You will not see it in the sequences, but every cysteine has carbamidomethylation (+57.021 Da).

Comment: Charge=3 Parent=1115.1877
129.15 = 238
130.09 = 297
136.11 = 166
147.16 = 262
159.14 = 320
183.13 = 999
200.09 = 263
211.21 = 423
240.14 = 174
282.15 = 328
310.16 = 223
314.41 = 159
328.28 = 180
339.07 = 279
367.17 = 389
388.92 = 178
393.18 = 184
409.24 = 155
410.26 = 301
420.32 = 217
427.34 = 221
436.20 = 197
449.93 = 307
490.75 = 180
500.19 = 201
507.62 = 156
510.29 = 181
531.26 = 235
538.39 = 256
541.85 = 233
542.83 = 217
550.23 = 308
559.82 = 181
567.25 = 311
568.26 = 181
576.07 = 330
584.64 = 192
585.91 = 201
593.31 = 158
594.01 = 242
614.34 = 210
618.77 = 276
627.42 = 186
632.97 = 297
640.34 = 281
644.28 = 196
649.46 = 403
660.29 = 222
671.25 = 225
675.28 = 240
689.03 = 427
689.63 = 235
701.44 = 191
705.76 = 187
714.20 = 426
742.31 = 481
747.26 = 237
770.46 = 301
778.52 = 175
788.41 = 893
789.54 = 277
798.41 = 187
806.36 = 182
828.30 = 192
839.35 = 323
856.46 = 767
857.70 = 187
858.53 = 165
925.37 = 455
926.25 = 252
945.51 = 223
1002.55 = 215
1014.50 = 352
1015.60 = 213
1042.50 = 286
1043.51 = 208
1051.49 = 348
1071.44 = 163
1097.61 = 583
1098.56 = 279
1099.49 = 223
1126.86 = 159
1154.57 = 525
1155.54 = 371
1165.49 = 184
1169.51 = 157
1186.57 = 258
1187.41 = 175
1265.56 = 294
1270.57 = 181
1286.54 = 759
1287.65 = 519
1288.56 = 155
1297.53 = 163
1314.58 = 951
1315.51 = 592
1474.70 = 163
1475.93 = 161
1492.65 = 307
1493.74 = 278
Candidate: RQTNNQNWGSQPIAQQPLQGGDHSGNYGYK (99%)
Mods: none | Calculated mass: 3342.5515 Da | Backbone bonds with an ion: 19 of 29 | Taxon: Homo sapiens | Precursor neutral mass: 3342.541 Da
Fragment annotation:
- 129.15: a1 or y1-H2O
- 130.09: y1-NH3
- 136.11: imm Y
- 147.16: y1
- 159.14: imm W
- 310.16: y2
- 367.17: y3
- 500.19: b4
- 550.23: b9(2+)
- 594.01: b10(2+)
- 614.34: b5
- 644.28: y5
- 701.44: y6
- 742.31: b6
- 788.41: y7
- 789.54: y7 M+1
- 798.41: b14(2+)
- 856.46: b7
- 925.37: y8
- 926.25: y8 M+1
- 1042.50: b8
- 1043.51: b8 M+1
- 1097.61: y10
- 1098.56: y10 M+1
- 1154.57: y11
- 1155.54: y11 M+1
- 1169.51: b10-NH3
- 1186.57: b10
- 1187.41: b10 M+1
- 1265.56: y12-NH3
- 1297.53: b11-NH3
- 1314.58: b11
- 1315.51: b11 M+1
- 1474.70: y14-H2O
- 1492.65: y14
- 1493.74: y14 M+1

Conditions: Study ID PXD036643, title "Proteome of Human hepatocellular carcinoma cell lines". The sample analysed here came from Homo sapiens. Cells lysed in T-PER with sonication, FASP trypsin digestion, high-pH reversed-phase tip fractionation into six fractions; nanoLC C18 80-min gradient on Orbitrap Fusion Lumos, DDA with HCD and ion-trap MS2. Sample conditions: run type: fraction series; strain: HCCLM3; material: cultured cells; health: hepatocellular carcinoma; medium: DMEM with 10% fetal bovine serum; extract: whole-cell lysate tryptic peptides, high-pH reversed-phase fractionated; fraction: 4. For digestion, trypsin was used. Ion dissociation was performed by HCD. Fragment masses are of low resolution, good to about 0.5 m/z.